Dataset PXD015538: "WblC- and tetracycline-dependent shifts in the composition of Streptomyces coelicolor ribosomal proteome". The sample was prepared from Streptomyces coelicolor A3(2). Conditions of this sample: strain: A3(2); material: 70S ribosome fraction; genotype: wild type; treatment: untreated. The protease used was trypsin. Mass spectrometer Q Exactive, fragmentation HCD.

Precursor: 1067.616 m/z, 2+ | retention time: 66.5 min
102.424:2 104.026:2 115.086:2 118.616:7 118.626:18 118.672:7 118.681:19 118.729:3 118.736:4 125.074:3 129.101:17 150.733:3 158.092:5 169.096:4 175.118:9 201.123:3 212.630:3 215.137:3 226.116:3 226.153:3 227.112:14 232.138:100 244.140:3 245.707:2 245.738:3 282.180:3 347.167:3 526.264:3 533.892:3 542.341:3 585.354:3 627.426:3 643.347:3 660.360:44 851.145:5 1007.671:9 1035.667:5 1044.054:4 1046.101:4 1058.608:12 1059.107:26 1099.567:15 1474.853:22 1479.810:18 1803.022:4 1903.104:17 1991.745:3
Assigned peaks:
158.092  y1-NH3
169.096  PA internal
175.118  y1
201.123  VT internal
215.137  TI internal
226.116  PAG internal
227.112  b2-NH3
232.138  y2
244.140  b2
282.180  PIA internal
347.167  y3
542.341  b5
643.347  y6-NH3
660.360  y6
1007.671  a10
1035.667  b10
1058.608  p-H2O++
1059.107  p-NH3++
1099.567  y11
1474.853  b15
1479.810  y15
1903.104  b19
Shortlist:
#1 SRIGKLPIAVPAGVDVTIDGR [90%]
Modified residues: none
Intensity explained: 71%
Bond coverage: 8 of 20
Taxon: Streptomyces coelicolor
Precursor neutral mass: 2133.217 Da